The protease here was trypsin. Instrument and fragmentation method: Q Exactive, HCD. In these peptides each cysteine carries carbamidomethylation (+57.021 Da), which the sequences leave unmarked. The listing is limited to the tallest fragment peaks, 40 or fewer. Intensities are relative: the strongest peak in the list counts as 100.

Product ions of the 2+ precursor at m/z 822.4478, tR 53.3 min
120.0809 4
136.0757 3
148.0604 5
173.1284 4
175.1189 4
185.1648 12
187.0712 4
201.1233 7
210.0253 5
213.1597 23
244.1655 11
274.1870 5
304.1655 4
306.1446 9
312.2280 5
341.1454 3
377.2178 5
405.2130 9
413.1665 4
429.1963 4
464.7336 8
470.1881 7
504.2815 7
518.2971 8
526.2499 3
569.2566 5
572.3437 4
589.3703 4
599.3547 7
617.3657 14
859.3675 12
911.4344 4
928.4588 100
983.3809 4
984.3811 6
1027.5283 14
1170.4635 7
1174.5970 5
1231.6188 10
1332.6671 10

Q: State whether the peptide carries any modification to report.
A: None to report.

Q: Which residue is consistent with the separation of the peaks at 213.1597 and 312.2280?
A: Subtraction gives 99.0683, which matches the residue mass of valine (V) (99.0684).

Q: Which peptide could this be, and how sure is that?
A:
* VLVTGFVPGNTQQQR	99%

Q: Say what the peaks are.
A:
imm F: 120.08
internal VT-28: 173.13
y1: 175.12
a2: 185.16
internal VT: 201.12
b2: 213.16
internal GFV: 304.17
internal TGF: 306.14
b3: 312.23
internal VTGF: 405.21
y8^2+: 464.73
a6: 589.37
b6-18: 599.35
b6: 617.37
y8-17: 911.43
y8: 928.46
y9: 1027.53
y10: 1174.60
y11: 1231.62
y12: 1332.67

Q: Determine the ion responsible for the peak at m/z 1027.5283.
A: That's y9 at m/z 1027.5283, in other words the last 9 residues (VPGNTQQQR), charge 1+.